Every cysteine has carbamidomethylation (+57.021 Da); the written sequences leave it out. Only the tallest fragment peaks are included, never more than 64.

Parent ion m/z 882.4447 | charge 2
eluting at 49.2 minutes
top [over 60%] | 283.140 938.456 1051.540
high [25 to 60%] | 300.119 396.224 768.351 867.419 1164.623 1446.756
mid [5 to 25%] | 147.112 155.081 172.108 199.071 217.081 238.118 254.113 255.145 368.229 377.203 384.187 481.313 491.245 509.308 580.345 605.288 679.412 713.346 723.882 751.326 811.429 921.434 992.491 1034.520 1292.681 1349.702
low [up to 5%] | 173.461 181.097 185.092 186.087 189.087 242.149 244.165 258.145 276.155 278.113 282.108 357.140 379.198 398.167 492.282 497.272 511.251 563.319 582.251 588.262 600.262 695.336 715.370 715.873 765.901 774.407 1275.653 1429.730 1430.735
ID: DTTPAQVIAVYNNTEK 75%
Fragment assignments: 147.112 is y(1) | 189.087 is a(2) | 199.071 is b(2)-H2O | 217.081 is b(2) | 258.145 is y(2)-H2O | 276.155 is y(2) | 278.113 is int(YN) | 300.119 is b(3)-H2O | 377.203 is y(3) | 396.224 is int(PAQV) | 491.245 is y(4) | 509.308 is int(PAQVI) | 580.345 is int(PAQVIA) | 588.262 is y(5)-NH3 | 605.288 is y(5) | 695.336 is b(7)-H2O | 713.346 is b(7) | 715.370 is y(13)-NH3(2+) | 715.873 is y(13)-NH3(2+)+i | 723.882 is y(13)(2+) | 751.326 is y(6)-NH3 | 768.351 is y(6) | 774.407 is y(14)(2+) | 867.419 is y(7) | 921.434 is y(8)-NH3 | 938.456 is y(8) | 1034.520 is y(9)-NH3 | 1051.540 is y(9) | 1349.702 is y(12) | 1429.730 is y(13)-NH3 | 1430.735 is y(13)-NH3+i | 1446.756 is y(13)

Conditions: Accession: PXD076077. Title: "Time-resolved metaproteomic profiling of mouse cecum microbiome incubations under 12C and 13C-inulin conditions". The proteins underwent trypsin digestion. MS/MS on Orbitrap Fusion, fragmentation by HCD.